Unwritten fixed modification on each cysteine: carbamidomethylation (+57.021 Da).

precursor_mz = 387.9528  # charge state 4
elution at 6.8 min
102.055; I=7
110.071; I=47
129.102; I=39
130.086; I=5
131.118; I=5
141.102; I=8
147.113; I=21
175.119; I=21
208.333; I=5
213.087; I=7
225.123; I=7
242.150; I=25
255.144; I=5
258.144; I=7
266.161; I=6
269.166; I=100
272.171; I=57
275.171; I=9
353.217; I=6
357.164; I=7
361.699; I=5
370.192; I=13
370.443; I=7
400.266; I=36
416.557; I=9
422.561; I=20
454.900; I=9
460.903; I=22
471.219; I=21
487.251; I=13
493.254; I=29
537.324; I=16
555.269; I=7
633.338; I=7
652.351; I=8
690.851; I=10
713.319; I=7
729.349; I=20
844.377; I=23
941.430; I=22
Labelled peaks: 102.06 E immonium | 110.07 H immonium | 141.10 a2 | 175.12 y1 | 213.09 PD internal | 255.14 y2-NH3 | 266.16 HK internal | 269.17 y4++ | 272.17 y2 | 370.19 y12++++ | 370.44 y12++++ isotope | 400.27 y3 | 422.56 y10+++ | 460.90 y11+++ | 493.25 y12+++ | 537.32 y4 | 633.34 y10++ | 652.35 y5 | 690.85 y11++ | 713.32 PDNRET internal
Likeliest peptide: APDNRETLDHKPR
Confidence: 99%
Mods: none | Error: +1.1 ppm | From protein: Dolichyl-diphosphooligosaccharide--protein glycosyltransferase subunit STT3B (STT3B, Q8TCJ2) | Location: 774-786 | Observed mass: 1547.782 Da

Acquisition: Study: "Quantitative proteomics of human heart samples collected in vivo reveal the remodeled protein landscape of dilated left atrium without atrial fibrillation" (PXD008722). Source organism: Homo sapiens. Experimental condition: material: right atrium biopsy; clinical group: mitral valve regurgitation; fraction: 9. The proteins were cleaved with trypsin. Spectra were acquired by HCD fragmentation; the instrument was Q Exactive.